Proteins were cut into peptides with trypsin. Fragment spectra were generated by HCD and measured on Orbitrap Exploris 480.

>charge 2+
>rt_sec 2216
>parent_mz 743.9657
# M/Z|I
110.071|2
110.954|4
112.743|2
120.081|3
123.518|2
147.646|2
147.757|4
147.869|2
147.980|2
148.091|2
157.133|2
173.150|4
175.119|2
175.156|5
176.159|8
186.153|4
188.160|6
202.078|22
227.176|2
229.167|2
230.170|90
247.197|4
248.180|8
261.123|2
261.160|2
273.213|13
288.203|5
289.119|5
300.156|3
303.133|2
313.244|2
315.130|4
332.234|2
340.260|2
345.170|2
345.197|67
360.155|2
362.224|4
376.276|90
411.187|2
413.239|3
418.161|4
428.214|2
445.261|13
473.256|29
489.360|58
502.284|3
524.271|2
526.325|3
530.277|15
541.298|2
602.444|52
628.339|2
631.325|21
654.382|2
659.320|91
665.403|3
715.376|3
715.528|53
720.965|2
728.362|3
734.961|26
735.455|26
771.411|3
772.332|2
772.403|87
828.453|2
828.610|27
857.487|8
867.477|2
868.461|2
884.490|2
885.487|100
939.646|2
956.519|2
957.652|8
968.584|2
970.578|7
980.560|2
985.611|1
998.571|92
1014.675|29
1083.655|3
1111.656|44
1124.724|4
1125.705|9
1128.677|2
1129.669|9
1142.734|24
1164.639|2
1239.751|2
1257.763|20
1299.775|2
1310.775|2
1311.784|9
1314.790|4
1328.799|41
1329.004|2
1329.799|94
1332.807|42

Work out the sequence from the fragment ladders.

For precursor m/z 743.9657 and charge 2+: neutral mass 1485.917 Da.

y ladder, starting at 19.018 for water plus a proton, read from the C-terminus:
y1 376.276: +357.258 = K(+229.16)
y2 489.360: +113.084 = L/I
y3 602.444: +113.084 = L/I
y4 715.528: +113.084 = L/I
y5 828.610: +113.082 = L/I
y6 957.652: +129.042 = E
y7 1014.675: +57.023 = G
y8 1142.734: +128.059 = Q
Remainder from the last y ion to MH+: 344.19 = D with the terminal +229.16

We read the b series from the N-terminus, starting from a proton (1.007):
b1 345.197: +344.190 = D with the terminal +229.16
b2 473.256: +128.059 = Q
b3 530.277: +57.021 = G
b4 659.320: +129.043 = E
b5 772.403: +113.083 = L/I
b6 885.487: +113.084 = L/I
b7 998.571: +113.084 = L/I
b8 1111.656: +113.085 = L/I
Taking water and the last b ion from MH+ leaves 357.26 = K(+229.16)

The peptide that matches is [TMT6plex]-DQGEILLLK[TMT6plex], with a calculated mass of 1485.917 Da. The mass differences alone cannot distinguish L from I.

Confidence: 99%
Peak annotations: 227.176 [int IL], 230.170 [whole tag], 300.156 [int GEI], 315.130 [int QGE], 340.260 [int ILL], 345.197 [b1], 376.276 [y1], 413.239 [int GEIL], 428.214 [int QGEI], 445.261 [a2], 473.256 [b2], 489.360 [y2], 502.284 [a3], 530.277 [b3], 602.444 [y3], 631.325 [a4], 659.320 [b4], 715.528 [y4], 734.961 [precursor-H2O²⁺], 735.455 [precursor-NH3²⁺], 772.403 [b5], 828.610 [y5], 857.487 [a6], 867.477 [b6-H2O], 868.461 [b6-NH3], 885.487 [b6], 939.646 [y6-H2O], 957.652 [y6], 970.578 [a7], 980.560 [b7-H2O], 998.571 [b7], 1014.675 [y7], 1083.655 [a8], 1111.656 [b8], 1124.724 [y8-H2O], 1125.705 [y8-NH3], 1142.734 [y8]